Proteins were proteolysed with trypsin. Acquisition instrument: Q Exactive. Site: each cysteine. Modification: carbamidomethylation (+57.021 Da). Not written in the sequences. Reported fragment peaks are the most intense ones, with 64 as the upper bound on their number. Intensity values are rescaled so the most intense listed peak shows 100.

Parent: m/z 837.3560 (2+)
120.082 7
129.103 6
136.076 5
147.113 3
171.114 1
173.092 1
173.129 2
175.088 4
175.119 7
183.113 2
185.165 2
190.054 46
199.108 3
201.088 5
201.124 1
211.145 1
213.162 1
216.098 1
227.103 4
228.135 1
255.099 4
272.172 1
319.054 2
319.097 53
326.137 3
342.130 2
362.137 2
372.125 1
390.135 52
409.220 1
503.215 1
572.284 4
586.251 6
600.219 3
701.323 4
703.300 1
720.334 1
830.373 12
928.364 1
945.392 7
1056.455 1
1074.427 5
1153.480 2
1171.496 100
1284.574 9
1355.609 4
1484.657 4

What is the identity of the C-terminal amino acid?
Arginine, i.e. R.

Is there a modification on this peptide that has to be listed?
Affirmative: acetylation on the N-terminus and oxidation on M1.

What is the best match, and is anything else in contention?
(+42.01)-M(+15.99)EALPEDEEYSFR (0.99)

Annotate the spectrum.
y1 = 175.12, y3 = 409.22, y4 = 572.28, y5 = 701.32, y6 = 830.37, y7 = 945.39, y8 = 1074.43, y9 = 1171.50, y9^2 = 586.25, y10 = 1284.57, y11 = 1355.61, y12 = 1484.66, b1 = 190.05, b2 = 319.10, b3 = 390.14, b4 = 503.22, y7-17 = 928.36, y9-18 = 1153.48, b2-64 = 255.10, b3-64 = 326.14, b3-18 = 372.13, a3 = 362.14, internal EA-28 = 173.09, internal PE-28 = 199.11, internal EA = 201.09, internal LP = 211.15, internal PE = 227.10, internal PED = 342.13, internal PEDEE = 600.22, Imm-F = 120.08, Imm-Y = 136.08

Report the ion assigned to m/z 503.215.
The identity of the m/z 503.215 peak is b4: the first 4 residues (MEAL), charge 1+.

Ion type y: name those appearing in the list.
y1, y3, y4, y5, y6, y7, y8, y9, y10, y11 and y12.